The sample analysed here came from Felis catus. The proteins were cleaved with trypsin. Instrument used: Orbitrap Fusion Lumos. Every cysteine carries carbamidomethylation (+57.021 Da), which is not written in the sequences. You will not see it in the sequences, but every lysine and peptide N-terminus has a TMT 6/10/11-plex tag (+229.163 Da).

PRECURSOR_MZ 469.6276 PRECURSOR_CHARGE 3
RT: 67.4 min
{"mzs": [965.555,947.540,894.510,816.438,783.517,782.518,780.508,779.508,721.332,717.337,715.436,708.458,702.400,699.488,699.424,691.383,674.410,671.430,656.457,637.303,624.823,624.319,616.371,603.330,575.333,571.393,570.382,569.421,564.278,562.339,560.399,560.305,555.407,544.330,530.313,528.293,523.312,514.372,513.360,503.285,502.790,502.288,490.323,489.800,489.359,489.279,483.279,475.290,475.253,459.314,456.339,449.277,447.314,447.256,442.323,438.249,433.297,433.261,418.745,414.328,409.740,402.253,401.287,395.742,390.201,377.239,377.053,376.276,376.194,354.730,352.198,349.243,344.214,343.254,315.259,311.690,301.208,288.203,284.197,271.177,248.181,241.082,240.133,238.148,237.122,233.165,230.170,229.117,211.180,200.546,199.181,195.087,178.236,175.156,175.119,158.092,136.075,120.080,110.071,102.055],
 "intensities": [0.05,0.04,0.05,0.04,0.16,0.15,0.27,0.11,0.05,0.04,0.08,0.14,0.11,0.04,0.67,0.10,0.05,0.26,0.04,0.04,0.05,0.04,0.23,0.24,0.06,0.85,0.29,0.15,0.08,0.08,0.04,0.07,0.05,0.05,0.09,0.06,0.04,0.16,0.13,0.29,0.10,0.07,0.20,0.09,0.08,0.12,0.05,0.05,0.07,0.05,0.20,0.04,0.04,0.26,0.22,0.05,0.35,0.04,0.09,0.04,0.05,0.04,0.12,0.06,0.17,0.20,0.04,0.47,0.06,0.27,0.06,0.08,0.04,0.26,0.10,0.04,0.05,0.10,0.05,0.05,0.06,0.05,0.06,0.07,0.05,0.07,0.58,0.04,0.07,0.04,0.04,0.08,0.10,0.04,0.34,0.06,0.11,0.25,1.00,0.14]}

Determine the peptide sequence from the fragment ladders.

A neutral mass of 1405.861 Da follows from the precursor at m/z 469.6276 with charge 3+.

Reading from the C-terminal end, the y series starts at water plus a proton (19.018):
y1 175.119: +156.101 = R
y2 288.203: +113.084 = L/I
y3 401.287: +113.084 = L/I
y4 514.372: +113.085 = L/I
y5 571.393: +57.021 = G
y6 708.458: +137.065 = H
y8 894.510: +186.052 = a mass that would fit A + D, or E + G
y9 965.555: +71.045 = A
What is left from the last y ion to MH+: 441.31 = a mass that would fit L/I + V, after taking off the terminal +229.16

With a proton (1.007) as the starting point, the b ladder from the N-terminus reads:
b1 343.254: +342.247 = L/I with the terminal +229.16
b2 442.323: +99.069 = V
b3 513.360: +71.037 = A
b4 570.382: +57.022 = G
b5 699.424: +129.042 = E

The assignment is LVAGEHGLIIR, and calculation gives its mass as 1405.861 Da. The masses do not tell L from I, so that choice is not read from the ladders.

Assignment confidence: almost certain, 99%
Matched peaks: 102.055 = imm. E, 110.071 = imm. H, 158.092 = y1-NH3, 175.119 = y1, 195.087 = internal-HG, 230.170 = intact tag, 271.177 = y2-NH3, 284.197 = internal-GLI, 288.203 = y2, 315.259 = a1, 343.254 = b1, 354.730 = y6²⁺, 401.287 = y3, 409.740 = b6-H2O²⁺, 414.328 = a2, 418.745 = b6²⁺, 438.249 = b7-H2O²⁺, 442.323 = b2, 447.256 = b7²⁺, 483.279 = y9²⁺, 513.360 = b3, 514.372 = y4, 570.382 = b4, 571.393 = y5, 671.430 = a5, 699.424 = b5, 708.458 = y6, 894.510 = y8, 947.540 = y9-H2O, 965.555 = y9